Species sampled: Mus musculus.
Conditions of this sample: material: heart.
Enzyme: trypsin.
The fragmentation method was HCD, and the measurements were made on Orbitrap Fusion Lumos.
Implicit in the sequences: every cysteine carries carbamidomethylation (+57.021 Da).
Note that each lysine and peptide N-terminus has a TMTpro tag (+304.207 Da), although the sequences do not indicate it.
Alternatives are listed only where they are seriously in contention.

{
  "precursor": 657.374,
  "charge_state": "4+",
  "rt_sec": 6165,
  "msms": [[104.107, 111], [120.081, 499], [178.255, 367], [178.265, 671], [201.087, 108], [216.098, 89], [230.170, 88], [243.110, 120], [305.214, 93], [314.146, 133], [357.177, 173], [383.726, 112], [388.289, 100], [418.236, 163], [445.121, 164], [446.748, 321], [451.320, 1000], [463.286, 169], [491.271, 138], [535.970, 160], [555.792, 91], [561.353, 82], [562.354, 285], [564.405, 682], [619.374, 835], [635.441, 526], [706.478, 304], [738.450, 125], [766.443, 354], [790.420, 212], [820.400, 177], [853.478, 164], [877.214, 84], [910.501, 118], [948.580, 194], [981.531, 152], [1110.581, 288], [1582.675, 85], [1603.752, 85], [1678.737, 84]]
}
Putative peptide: GTVGFSGAELENLVNQAALK (very strong, 99%)
Chemical formula: C104[13C]14H194N26[15N]4O36; Monoisotopic mass: 2625.4623 Da; Share of listed intensity explained: 66%; Bond coverage: 13 of 19; Organism: Mus musculus; Neutral mass: 2625.467 Da
Fragment matches: 451.32: y1; 564.41: y2; 635.44: y3; 706.48: y4; 948.58: y6; 463.29: b2; 562.35: b3; 619.37: b4; 766.44: b5; 853.48: b6; 910.50: b7; 981.53: b8; 1110.58: b9; 738.45: a5; 201.09: int(AE); 216.10: int(SGA); 243.11: int(NQ); 314.15: int(NQA); 357.18: int(LEN); 120.08: Imm-F; 305.21: tag ion